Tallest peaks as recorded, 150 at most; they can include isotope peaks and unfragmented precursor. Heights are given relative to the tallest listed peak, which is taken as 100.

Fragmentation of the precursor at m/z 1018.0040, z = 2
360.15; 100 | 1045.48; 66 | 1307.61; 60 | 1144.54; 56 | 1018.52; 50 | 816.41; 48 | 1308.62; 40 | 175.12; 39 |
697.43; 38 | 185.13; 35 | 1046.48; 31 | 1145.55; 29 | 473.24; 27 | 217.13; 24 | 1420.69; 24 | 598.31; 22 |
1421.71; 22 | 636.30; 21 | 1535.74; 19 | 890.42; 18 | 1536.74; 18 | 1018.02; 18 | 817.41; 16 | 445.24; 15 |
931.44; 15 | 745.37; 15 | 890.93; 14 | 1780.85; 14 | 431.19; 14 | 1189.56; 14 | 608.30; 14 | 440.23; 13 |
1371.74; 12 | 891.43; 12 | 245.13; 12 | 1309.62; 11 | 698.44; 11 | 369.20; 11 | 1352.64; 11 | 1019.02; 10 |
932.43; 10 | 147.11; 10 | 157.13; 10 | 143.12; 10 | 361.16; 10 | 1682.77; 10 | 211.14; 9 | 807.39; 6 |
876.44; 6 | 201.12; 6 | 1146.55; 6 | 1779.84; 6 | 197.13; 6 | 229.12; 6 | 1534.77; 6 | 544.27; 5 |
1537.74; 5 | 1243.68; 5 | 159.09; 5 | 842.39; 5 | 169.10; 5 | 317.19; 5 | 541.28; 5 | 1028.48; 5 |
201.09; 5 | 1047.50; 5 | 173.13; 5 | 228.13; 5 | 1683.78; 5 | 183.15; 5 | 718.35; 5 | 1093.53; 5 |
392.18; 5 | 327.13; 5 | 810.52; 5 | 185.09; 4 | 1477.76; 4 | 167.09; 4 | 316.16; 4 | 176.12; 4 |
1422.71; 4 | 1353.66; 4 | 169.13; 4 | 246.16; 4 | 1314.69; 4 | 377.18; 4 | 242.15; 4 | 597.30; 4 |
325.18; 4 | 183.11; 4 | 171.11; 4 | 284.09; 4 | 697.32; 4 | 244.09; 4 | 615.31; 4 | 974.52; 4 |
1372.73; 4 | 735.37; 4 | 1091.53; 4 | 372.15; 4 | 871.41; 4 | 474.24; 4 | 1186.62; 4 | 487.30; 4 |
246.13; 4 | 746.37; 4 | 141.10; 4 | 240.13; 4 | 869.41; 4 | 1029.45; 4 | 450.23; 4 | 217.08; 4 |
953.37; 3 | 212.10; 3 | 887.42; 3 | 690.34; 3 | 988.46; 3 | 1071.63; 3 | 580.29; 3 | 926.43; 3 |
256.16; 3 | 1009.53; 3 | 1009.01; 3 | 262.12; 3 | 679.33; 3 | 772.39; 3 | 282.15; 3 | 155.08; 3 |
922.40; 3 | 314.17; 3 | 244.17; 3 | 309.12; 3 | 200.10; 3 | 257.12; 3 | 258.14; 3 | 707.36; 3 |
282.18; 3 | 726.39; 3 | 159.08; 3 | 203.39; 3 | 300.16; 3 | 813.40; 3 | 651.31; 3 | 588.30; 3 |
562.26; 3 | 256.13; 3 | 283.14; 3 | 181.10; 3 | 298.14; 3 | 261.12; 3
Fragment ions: 175.12 [y1 +R]; 369.20 [y2 +H[Carbamidomethyl]]; 440.23 [y3 +A]; 541.28 [y4 +T]; 598.31 [y5 +G]; 745.37 [y6 +F]; 816.41 [y7 +A]; 931.44 [y8 +D]; 1045.48 [y9 +N]; 1144.54 [y10 +V]; 1307.61 [y11 +Y]; 1420.69 [y12 +L]; 1535.74 [y13 +D]; 1682.77 [y14 +F]; 1779.84 [y15 +P]; 890.42 [y15++]; 185.13 [b2 +LA]; 256.16 [b3 +A]; 615.31 [b6 +PFD]; 580.29 [y5-H2O]; 597.30 [b6-H2O]; 157.13 [a2]; 1009.01 [parent-H2O++]; 141.10 [internal AP-CO]; 159.08 [internal GT]; 169.10 [internal AP]; 201.12 [internal DL-CO]; 217.13 [internal PF-CO]; 229.12 [internal DL]; 240.13 [internal AAP]; 245.13 [internal PF]; 316.16 [internal APF]; 360.15 [internal PFD]; 377.18 [internal YVN]; 392.18 [internal DLY]; 431.19 [internal APFD]; 473.24 [internal PFDL]; 636.30 [internal PFDLY]; 735.37 [internal PFDLYV]; 176.12 [y1 isotope]; 246.13 [internal PF isotope]; 361.16 [internal PFD isotope]; 474.24 [internal PFDL isotope]; 746.37 [y6 isotope]; 817.41 [y7 isotope]; 890.93 [y15++ isotope]; 891.43 [y15++ 2nd isotope]; 1046.48 [y9 isotope]; 1145.55 [y10 isotope]; 1146.55 [y10 2nd isotope]; 1308.62 [y11 isotope]; 1309.62 [y11 2nd isotope]; 1421.71 [y12 isotope]; 1422.71 [y12 2nd isotope]; 1536.74 [y13 isotope]; 1537.74 [y13 2nd isotope]; 1683.78 [y14 isotope]
Top hit: LAAPFDLYVNDAFGTAH[Carbamidomethyl]R
Estimated confidence: 90%
Modifications: carbamidomethylation on H17 | Chemical formula: C93H135N25O27 | Calculated monoisotopic mass: 2033.9959 Da | Share of listed intensity explained: 64% | Backbone bonds with an ion: 16 of 17 | Protein: Phosphoglycerate kinase (PGK1, Q9M7P7) | Position in protein: 177-194 | Measured neutral mass: 2033.993 Da

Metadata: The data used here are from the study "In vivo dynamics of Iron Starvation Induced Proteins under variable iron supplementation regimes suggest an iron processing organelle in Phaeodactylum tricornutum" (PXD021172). Origin (species): Phaeodactylum tricornutum. Recorded for this sample: material: cells. Digestion protease: trypsin. Instrument for these spectra: Q Exactive Plus.